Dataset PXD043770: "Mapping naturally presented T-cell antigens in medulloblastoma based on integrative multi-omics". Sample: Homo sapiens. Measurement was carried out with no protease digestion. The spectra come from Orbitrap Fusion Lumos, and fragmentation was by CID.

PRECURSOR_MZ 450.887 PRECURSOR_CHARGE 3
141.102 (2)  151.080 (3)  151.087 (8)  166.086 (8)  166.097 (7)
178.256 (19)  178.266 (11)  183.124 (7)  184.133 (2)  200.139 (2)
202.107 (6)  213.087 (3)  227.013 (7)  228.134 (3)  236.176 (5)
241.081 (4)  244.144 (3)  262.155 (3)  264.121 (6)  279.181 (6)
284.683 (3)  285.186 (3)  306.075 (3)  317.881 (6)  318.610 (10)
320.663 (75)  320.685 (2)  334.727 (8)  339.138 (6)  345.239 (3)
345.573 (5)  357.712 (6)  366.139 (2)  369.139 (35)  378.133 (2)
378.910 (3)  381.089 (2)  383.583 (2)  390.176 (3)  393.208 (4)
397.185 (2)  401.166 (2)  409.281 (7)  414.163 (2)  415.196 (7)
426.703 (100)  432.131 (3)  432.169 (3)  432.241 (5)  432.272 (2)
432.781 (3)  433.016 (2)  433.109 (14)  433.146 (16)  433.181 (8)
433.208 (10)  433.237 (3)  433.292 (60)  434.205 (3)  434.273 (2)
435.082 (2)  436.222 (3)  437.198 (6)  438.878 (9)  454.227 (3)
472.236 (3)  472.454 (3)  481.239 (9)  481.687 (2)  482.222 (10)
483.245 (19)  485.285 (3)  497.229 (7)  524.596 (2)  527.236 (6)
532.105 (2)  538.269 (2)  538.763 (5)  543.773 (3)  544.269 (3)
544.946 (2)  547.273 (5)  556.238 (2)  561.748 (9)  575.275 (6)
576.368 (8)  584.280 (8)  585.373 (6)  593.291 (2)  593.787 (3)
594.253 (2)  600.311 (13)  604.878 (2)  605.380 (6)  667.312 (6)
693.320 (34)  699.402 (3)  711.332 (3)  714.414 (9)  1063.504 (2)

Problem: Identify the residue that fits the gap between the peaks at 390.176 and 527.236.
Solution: Measured gap 137.060 versus residue mass 137.059: a match to histidine (H).

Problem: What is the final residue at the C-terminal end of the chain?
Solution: Phenylalanine (F).

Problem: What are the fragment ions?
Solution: 166.086 = y1, 390.176 = y3, 527.236 = y4, 264.121 = y4(2+), 320.663 = y5(2+), 426.703 = y7(2+), 483.245 = y8(2+), 547.273 = y9(2+), 711.332 = b6, 481.239 = b8(2+), 593.291 = b10(2+), 538.269 = y9-H2O(2+), 538.763 = y9-NH3(2+), 241.081 = b2-NH3, 369.139 = b3-NH3, 482.222 = b4-NH3, 693.320 = b6-H2O, 472.236 = b8-H2O(2+), 584.280 = b10-H2O(2+), 213.087 = int. PD, 454.227 = int. QLPD

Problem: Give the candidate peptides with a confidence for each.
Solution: QEQLPDLHSHF
Probability correct: 0.99
Not ruled out: none in contention